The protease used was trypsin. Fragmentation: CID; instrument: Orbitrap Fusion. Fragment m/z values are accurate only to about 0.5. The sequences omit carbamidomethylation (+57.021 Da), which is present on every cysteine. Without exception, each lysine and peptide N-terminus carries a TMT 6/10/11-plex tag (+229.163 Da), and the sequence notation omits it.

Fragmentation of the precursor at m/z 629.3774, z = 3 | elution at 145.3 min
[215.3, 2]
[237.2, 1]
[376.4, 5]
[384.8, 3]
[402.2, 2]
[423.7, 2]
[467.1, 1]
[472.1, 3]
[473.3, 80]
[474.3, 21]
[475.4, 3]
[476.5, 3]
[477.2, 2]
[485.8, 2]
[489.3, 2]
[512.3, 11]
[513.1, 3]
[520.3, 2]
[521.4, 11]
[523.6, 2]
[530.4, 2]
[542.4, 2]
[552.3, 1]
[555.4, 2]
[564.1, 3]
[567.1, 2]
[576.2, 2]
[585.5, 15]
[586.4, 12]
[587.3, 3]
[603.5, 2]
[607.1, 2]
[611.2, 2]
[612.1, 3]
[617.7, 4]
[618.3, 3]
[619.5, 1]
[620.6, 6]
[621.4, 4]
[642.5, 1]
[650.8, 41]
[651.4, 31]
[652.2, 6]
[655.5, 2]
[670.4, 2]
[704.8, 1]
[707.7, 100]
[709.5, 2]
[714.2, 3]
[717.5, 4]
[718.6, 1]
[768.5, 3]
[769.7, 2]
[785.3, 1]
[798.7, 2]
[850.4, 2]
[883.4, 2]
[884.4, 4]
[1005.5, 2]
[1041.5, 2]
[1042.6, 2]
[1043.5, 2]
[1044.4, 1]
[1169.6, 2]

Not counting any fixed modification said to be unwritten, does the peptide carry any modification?
No, nothing to report.

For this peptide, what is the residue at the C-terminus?
K, lysine.

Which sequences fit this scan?
LAQLLDSAQMLPK 99%

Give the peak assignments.
376.4 y1; 473.3 y2; 474.3 y2 isotope; 512.3 b8-H2O++; 521.4 b8++; 542.4 b3; 585.5 b9++; 586.4 y3; 587.3 y3 isotope; 650.8 b10++; 707.7 b11++; 717.5 y4; 718.6 y4 isotope; 768.5 b5; 1169.6 b9

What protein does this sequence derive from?
Guanine exchange factor for Rac 30 (PAPYR_3064, A0ABQ8UPQ0), residues 1145 to 1157.

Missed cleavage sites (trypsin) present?
Count: 0.